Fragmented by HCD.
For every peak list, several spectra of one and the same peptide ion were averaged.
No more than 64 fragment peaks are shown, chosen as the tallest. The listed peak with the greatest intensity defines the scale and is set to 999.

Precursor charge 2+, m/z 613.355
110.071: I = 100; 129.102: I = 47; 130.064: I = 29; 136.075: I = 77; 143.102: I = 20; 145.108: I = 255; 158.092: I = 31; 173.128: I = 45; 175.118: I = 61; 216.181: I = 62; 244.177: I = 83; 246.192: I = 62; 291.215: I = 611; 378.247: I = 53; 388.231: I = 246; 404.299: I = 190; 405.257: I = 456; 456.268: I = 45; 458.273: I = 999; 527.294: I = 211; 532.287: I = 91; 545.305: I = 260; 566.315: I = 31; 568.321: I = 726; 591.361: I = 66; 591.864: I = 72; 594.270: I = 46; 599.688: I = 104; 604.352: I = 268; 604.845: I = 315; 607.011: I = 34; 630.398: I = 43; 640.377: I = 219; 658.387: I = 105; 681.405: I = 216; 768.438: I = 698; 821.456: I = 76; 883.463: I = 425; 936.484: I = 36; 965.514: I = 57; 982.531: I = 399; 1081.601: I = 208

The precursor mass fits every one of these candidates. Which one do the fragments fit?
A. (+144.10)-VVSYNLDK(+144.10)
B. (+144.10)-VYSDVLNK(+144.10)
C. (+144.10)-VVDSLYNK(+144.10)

C. Count of matched b and y ions: 4 for A, 5 for B and 12 for C.

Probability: 99%
Marked peaks:
m/z 136.08: immonium Y
m/z 145.11: whole tag
m/z 216.18: a1
m/z 244.18: b1
m/z 291.22: y1
m/z 388.23: y2-NH3
m/z 405.26: y2
m/z 458.27: b3
m/z 527.29: b4-H2O
m/z 545.31: b4
m/z 568.32: y3
m/z 604.35: precursor-H2O++
m/z 604.85: precursor-NH3++
m/z 630.40: a5
m/z 640.38: b5-H2O
m/z 658.39: b5
m/z 681.41: y4
m/z 768.44: y5
m/z 821.46: b6
m/z 883.46: y6
m/z 965.51: y7-NH3
m/z 982.53: y7